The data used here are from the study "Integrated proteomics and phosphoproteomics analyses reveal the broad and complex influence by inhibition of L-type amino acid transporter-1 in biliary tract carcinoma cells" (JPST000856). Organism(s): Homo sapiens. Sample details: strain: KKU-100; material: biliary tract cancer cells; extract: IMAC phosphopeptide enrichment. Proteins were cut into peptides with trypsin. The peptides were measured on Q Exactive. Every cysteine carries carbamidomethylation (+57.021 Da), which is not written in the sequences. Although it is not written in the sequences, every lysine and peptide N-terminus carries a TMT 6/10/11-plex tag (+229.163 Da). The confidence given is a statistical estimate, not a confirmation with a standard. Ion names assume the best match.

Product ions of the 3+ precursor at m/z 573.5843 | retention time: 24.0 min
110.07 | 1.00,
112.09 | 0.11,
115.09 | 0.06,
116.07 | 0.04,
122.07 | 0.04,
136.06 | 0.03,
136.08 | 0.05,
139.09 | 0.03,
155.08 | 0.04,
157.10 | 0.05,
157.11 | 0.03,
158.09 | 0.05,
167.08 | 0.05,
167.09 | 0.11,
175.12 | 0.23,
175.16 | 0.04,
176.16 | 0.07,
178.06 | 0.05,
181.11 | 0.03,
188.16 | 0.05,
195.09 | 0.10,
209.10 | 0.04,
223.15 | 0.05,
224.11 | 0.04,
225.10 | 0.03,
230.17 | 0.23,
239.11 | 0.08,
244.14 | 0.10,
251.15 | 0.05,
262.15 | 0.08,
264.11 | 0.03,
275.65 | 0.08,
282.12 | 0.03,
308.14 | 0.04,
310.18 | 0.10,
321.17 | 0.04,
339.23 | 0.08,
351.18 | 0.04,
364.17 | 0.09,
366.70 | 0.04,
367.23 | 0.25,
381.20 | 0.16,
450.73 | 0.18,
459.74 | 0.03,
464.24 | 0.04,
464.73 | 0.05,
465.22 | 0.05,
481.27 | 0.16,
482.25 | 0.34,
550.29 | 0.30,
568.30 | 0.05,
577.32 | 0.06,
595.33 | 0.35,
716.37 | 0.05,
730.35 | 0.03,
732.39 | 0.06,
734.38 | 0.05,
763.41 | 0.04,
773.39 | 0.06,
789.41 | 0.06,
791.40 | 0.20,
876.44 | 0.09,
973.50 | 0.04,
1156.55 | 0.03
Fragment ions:
| m/z | ion |
|---|---|
| 110.07 | Imm-H |
| 112.09 | Imm-R-NH3 |
| 157.11 | y1-H2O |
| 158.09 | y1-NH3 |
| 167.09 | internal-GH-CO |
| 175.12 | y1 |
| 195.09 | internal-GH |
| 223.15 | internal-HL-CO |
| 230.17 | intact tag |
| 239.11 | internal-TH |
| 244.14 | y2-H3PO4 |
| 251.15 | internal-HL |
| 264.11 | internal-SGH-H2O |
| 275.65 | b3-H3PO4²⁺ |
| 282.12 | internal-SGH |
| 339.23 | a1 |
| 366.70 | y6-H3PO4²⁺ |
| 367.23 | b1 |
| 381.20 | y3-H3PO4 |
| 464.24 | b2-NH3 |
| 464.73 | b7-H3PO4²⁺ |
| 481.27 | b2 |
| 482.25 | y4-H3PO4 |
| 550.29 | b3-H3PO4 |
| 595.33 | y5-H3PO4 |
| 732.39 | y6-H3PO4 |
| 734.38 | b5-H3PO4 |
| 789.41 | y7-H3PO4 |
| 791.40 | b6-H3PO4 |
| 876.44 | y8-H3PO4 |
| 973.50 | y9-H3PO4 |
Peptide call: HNS(ph)PSGHLTHS(ph)R 0.90; else HNS(ph)PSGHLT(ph)HSR 0.10
The peaks do not settle the modification site.
Modifications: phosphorylation on S3 and phosphorylation on S11 | Mass error: +1.2 ppm | Bond coverage: 3 of 11 | Species: Homo sapiens